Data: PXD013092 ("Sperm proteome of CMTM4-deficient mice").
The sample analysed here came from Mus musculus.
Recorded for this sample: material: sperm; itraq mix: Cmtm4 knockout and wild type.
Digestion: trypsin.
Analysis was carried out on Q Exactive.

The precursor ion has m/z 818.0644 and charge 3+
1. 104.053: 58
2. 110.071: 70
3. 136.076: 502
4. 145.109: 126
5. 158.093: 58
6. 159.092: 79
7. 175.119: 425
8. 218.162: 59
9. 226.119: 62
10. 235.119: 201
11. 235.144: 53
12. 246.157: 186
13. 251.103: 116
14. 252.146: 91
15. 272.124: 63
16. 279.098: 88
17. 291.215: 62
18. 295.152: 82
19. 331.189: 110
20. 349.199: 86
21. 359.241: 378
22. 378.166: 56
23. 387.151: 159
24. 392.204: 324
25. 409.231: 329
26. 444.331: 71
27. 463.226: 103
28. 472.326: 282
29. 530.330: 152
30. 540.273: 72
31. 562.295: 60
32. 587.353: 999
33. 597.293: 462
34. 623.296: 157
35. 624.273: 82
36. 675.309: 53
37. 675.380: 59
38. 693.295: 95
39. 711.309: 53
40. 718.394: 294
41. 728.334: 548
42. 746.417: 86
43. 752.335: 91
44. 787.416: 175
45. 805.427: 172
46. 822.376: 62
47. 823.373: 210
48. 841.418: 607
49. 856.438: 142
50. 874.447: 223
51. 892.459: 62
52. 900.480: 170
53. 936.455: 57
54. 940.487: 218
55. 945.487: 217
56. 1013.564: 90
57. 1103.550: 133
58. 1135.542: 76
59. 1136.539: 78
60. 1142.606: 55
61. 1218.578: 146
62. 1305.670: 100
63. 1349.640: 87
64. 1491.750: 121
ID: [iTRAQ4plex]-TIIDMSSAN[Deamidated]GVDYVIMGMPHR
Est. probability: 95%
Not ruled out: none found
Modified residues: an iTRAQ 4-plex tag on the N-terminus and deamidation on N9
Molecular formula: C102[13C]3H170N27[15N]O33S3
Calculated mass: 2451.1718 Da
Mass error: -0.2 ppm
Share of listed intensity explained: 77%
Bond coverage: 17 of 20
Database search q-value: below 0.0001
Residues the ladder does not order: A8-G10, P19-H20
Fragment assignments: 104.053 imm(M), 110.071 imm(H), 136.076 imm(Y), 145.109 whole tag, 158.093 y1-17, 175.119 y1, 218.162 a1, 235.119 PH internal, 246.157 b1, 251.103 DY-28 internal, 272.124 N[Deamidated]GV internal, 279.098 DY internal, 295.152 y2-17, 359.241 b2, 378.166 VDY internal, 387.151 N[Deamidated]GVD internal, 392.204 y3-17, 409.231 y3, 444.331 a3, 472.326 b3, 540.273 y4, 587.353 b4, 597.293 y5, 711.309 y6-17, 718.394 b5, 728.334 y6, 787.416 b6-18, 805.427 b6, 841.418 y7, 874.447 b7-18, 892.459 b7, 940.487 y8, 945.487 b8-18, 1103.550 y9, 1135.542 b10, 1136.539 b10 isotope, 1218.578 y10, 1349.640 b12